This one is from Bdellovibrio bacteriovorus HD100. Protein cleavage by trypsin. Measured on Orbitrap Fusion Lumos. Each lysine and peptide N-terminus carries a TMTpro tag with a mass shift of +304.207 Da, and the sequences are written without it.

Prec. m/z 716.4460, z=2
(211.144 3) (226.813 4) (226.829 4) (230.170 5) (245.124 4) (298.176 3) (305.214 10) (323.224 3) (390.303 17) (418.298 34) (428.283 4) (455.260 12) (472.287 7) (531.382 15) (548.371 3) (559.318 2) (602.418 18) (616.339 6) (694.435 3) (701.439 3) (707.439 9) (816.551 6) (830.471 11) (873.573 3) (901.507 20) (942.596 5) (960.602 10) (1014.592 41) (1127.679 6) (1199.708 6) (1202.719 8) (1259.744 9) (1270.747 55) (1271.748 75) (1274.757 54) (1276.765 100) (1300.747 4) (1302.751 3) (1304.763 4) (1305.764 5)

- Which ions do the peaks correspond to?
  472.287: y4
559.318: y5
616.339: y6
830.471: y8
901.507: y9
1014.592: y10
418.298: b1
531.382: b2
602.418: b3
816.551: b5
873.573: b6
960.602: b7
245.124: y2-NH3
455.260: y4-NH3
942.596: b7-H2O
390.303: a1
707.439: p-H2O^2+
298.176: int SPL
305.214: whole tag

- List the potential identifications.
  ILALTGSPLSR
Posterior probability: 99%

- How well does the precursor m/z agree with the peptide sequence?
  The calculated m/z is 716.4464, so the error is -0.5 ppm.